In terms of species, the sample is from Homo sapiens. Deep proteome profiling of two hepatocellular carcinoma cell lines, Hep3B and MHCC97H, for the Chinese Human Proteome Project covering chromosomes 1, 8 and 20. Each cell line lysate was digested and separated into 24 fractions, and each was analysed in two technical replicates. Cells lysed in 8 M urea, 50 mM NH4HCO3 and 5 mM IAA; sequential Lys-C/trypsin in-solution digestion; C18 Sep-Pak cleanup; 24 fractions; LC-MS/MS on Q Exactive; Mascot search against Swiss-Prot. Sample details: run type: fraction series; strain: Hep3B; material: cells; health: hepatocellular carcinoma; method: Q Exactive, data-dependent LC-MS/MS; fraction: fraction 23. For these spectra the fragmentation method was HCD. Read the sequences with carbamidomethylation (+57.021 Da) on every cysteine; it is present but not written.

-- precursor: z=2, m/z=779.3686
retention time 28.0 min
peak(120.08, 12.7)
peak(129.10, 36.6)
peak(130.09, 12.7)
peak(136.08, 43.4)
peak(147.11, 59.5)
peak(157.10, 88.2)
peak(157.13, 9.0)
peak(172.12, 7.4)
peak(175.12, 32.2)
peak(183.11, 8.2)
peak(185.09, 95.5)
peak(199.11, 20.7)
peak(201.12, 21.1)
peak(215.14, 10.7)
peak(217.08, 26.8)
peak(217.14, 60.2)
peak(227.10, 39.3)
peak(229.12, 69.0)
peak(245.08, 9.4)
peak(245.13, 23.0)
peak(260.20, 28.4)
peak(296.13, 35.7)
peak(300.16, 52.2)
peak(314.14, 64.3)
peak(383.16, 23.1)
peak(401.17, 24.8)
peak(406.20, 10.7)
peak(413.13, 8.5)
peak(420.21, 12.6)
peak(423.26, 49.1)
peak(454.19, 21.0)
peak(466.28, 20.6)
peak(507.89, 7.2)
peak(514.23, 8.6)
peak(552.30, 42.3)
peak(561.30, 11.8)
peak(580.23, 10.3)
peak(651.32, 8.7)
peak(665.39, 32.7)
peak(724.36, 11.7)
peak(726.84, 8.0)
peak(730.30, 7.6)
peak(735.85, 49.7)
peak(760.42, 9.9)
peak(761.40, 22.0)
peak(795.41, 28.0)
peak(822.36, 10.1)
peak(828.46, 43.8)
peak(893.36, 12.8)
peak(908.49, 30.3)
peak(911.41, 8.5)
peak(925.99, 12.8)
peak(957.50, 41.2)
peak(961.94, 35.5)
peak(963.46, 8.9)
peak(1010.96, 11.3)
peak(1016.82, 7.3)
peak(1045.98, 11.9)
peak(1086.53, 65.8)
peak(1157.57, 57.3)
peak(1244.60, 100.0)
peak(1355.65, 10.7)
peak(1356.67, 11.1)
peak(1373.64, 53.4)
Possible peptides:
1. SPESAEEYIEYLK (confident)
Formula: C70H104N14O26
Calculated mass: 1556.7246 Da
Matched intensity: 67%
Backbone bonds with an ion: 12 of 12
Protein match: Pre-mRNA-splicing factor SYF1 (XAB2, Q9HCS7)
Annotation: 129.10 is y1-H2O, 130.09 is y1-NH3, 136.08 is Y immonium, 147.11 is y1, 157.10 is a2, 185.09 is b2, 199.11 is internal PE-CO, 217.08 is internal ES, 227.10 is internal PE, 260.20 is y2, 296.13 is b3-H2O, 314.14 is b3, 383.16 is b4-H2O, 401.17 is b4, 406.20 is internal EYI, 423.26 is y3, 454.19 is b5-H2O, 552.30 is y4, 665.39 is y5, 726.84 is y12-H2O 2+, 730.30 is b7, 735.85 is y12 2+, 828.46 is y6, 893.36 is b8, 957.50 is y7, 1086.53 is y8, 1157.57 is y9, 1244.60 is y10, 1355.65 is y11-H2O, 1356.67 is y11-H2O isotope, 1373.64 is y11